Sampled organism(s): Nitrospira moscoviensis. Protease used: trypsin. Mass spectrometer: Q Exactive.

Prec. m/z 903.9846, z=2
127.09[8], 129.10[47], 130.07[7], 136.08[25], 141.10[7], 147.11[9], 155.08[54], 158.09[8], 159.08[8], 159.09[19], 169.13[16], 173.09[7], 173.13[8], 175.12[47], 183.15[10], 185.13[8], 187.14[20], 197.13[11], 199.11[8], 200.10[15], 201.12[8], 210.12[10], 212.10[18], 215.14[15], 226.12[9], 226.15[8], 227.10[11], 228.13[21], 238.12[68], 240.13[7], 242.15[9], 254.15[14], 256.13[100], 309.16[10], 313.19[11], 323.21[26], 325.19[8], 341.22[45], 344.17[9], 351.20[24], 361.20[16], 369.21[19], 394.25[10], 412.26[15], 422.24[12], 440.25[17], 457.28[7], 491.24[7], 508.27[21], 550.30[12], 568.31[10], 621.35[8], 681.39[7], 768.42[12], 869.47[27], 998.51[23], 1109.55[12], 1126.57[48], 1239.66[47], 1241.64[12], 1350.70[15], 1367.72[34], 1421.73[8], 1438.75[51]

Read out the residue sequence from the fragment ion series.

The precursor m/z of 903.9846 at charge 2+ translates to a neutral mass of 1805.955 Da.

Starting from water plus a proton (19.018), the y series reads from the C-terminus:
y1 175.12: +156.10 = R
y2 361.20: +186.08 = W
y3 508.27: +147.07 = F
y4 621.35: +113.08 = L/I
y5 768.42: +147.07 = F
y6 869.47: +101.05 = T
y7 998.51: +129.04 = E
y8 1126.57: +128.06 = Q
y9 1239.66: +113.09 = L/I
y10 1367.72: +128.06 = Q
y11 1438.75: +71.03 = A
End of the y ladder to MH+: 368.21 = an unread stretch

b ions, from the N-terminus, starting at a proton (1.007):
b2 155.08: +154.07 = a gap consistent with G + P
b3 256.13: +101.05 = T
b4 369.21: +113.08 = L/I
b5 440.25: +71.04 = A
b6 568.31: +128.06 = Q
b7 681.39: +113.08 = L/I

From these steps alone: (154.07 Da)TLAQLQETFLFWR. L is written for L/I.

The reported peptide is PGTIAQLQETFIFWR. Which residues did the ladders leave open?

The gap of 154.07 is PG, calculated 154.074.
Peptide mass: 1805.946 Da (calculated).

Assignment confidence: high, 99%
Fragment annotation:
- a2, 127.09
- b2, 155.08
- y1-NH3, 158.09
- GT internal, 159.08
- immonium W, 159.09
- y1, 175.12
- IA internal, 185.13
- TI-CO internal, 187.14
- TI-H2O internal, 197.13
- AQ internal, 200.10
- TI internal, 215.14
- a3, 228.13
- b3-H2O, 238.12
- QL internal, 242.15
- b3, 256.13
- IAQ internal, 313.19
- a4, 341.22
- y2-NH3, 344.17
- b4-H2O, 351.20
- y2, 361.20
- b4, 369.21
- a5, 412.26
- b5-H2O, 422.24
- b5, 440.25
- y3-NH3, 491.24
- y3, 508.27
- b6-H2O, 550.30
- b6, 568.31
- y4, 621.35
- b7, 681.39
- y5, 768.42
- y6, 869.47
- y7, 998.51
- y8-NH3, 1109.55
- y8, 1126.57
- y9, 1239.66
- y10-NH3, 1350.70
- y10, 1367.72
- y11-NH3, 1421.73
- y11, 1438.75